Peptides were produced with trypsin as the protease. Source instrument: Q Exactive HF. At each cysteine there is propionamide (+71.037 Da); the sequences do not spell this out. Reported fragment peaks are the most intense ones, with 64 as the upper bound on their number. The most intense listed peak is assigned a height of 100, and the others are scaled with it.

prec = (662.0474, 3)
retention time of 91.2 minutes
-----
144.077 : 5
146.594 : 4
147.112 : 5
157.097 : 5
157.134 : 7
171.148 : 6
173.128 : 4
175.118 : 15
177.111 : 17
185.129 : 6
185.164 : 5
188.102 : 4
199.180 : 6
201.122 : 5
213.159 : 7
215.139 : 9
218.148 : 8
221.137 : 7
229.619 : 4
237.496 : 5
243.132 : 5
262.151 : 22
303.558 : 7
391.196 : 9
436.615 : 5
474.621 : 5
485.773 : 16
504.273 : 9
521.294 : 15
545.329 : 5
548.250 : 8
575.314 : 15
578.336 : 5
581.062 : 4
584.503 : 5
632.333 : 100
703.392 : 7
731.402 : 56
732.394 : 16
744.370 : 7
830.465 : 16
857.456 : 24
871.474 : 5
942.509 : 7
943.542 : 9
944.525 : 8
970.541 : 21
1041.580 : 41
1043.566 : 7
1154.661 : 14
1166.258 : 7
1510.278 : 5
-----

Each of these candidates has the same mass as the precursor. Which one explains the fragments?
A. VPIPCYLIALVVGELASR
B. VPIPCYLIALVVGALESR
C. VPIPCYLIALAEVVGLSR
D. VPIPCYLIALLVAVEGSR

B: VPIPCYLIALVVGALESR. Compare the matched b and y ions: 12 for A, 14 for B, 9 for C and 9 for D.

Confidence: 98%
Identified fragments:
| m/z | ion |
|---|---|
| 157.097 | internal-VG |
| 157.134 | internal-IA-28 |
| 175.118 | y(1) |
| 185.129 | internal-IA |
| 185.164 | internal-LV-28 |
| 213.159 | internal-LV |
| 215.139 | internal-LE-28 |
| 243.132 | internal-LE |
| 262.151 | y(2) |
| 391.196 | y(3) |
| 504.273 | y(4) |
| 548.250 | internal-IPCY |
| 575.314 | y(5) |
| 632.333 | y(6) |
| 731.402 | y(7) |
| 744.370 | b(6) |
| 830.465 | y(8) |
| 857.456 | b(7) |
| 943.542 | y(9) |
| 970.541 | b(8) |
| 1041.580 | b(9) |
| 1154.661 | b(10) |